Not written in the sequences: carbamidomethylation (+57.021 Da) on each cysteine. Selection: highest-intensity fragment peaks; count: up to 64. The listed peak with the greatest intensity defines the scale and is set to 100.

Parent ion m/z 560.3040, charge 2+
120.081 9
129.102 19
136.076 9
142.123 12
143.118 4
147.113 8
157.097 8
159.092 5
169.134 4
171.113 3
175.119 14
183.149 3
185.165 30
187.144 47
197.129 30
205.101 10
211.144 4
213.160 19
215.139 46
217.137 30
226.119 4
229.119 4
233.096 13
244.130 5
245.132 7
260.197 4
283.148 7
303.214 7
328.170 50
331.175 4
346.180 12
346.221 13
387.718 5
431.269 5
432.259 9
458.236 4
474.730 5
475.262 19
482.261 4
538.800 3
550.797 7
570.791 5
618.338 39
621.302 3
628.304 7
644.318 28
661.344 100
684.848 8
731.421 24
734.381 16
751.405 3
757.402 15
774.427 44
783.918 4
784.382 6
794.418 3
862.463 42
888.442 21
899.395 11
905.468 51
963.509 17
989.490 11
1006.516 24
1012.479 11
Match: ITMIWEK(+43.01)R - 90%
PTMs: carbamylation on K7
Formula: C50H82N14O13S
Calculated monoisotopic mass: 1118.5907 Da
Backbone bonds with an ion: 7 of 7
Observed mass: 1118.593 Da
Order not fixed by the main ion series: none
Peak assignments: imm. W = 159.092 | y1+ = 175.119 | a2+ = 187.144 | b2-H2O+ = 197.129 | int. TM-CO = 205.101 | b2+ = 215.139 | int. MI-CO = 217.137 | int. TM = 233.096 | int. MI = 245.132 | b3-H2O+ = 328.170 | y4++ = 331.175 | b3+ = 346.180 | y2+ = 346.221 | y5++ = 387.718 | y3-NH3+ = 458.236 | y3+ = 475.262 | y4-NH3+ = 644.318 | y4+ = 661.344 | y5-NH3+ = 757.402 | y5+ = 774.427 | y6-NH3+ = 888.442 | y6+ = 905.468 | y7-NH3+ = 989.490 | y7+ = 1006.516

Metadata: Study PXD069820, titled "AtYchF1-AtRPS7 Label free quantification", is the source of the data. The material is from Arabidopsis thaliana. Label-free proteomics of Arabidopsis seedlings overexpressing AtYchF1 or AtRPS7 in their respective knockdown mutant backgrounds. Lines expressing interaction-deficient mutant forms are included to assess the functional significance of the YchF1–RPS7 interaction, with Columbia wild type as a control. Recorded for this sample: material: whole seedlings; time: 11 days old. The proteins were cleaved with trypsin. Measured on Orbitrap Fusion Lumos (HCD).